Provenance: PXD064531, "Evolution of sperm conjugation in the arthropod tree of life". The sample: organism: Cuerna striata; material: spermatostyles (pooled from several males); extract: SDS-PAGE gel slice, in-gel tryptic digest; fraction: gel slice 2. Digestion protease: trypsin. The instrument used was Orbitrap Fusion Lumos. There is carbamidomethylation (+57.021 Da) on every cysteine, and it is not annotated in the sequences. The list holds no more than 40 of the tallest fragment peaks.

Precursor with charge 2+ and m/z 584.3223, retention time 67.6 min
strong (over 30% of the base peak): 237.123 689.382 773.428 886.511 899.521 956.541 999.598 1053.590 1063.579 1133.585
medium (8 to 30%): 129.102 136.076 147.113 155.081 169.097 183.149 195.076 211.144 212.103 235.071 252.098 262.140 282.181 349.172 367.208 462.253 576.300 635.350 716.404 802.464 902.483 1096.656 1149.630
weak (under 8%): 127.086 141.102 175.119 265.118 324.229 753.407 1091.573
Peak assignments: 147.113: y1+ +K, 262.140: y2+ +D, 349.172: y3+ +S, 462.253: y4+ +L, 576.300: y5+ +N, 689.382: y6+ +L, 802.464: y7+ +L, 899.521: y8+ +P, 956.541: y9+ +G, 1053.590: y10+ +P, 212.103: b2+ +NP, 129.102: y1-H2O+, 195.076: b2-NH3+, 252.098: b3-NH3+, 127.086: internal PG-CO, 155.081: internal PG, 183.149: internal PL-CO, 211.144: internal PL, 324.229: internal PLL
Rank 1: NPGPLLNLSDK - 99%
Mods: none; Elemental formula: C51H86N14O17; Monoisotopic mass: 1166.6295 Da; Precursor mass error: +0.4 ppm; Intensity explained: 48%; Protein match: Uncharacterized protein (g.16397, A0A1B6FN05)
Probably co-isolated: APLLGSQVNLR (2+), giving 169.097: b2+, 175.119: y1+, 282.181: b3+, 716.404: y6+, 773.428: y7+, 886.511: y8+, 999.598: y9+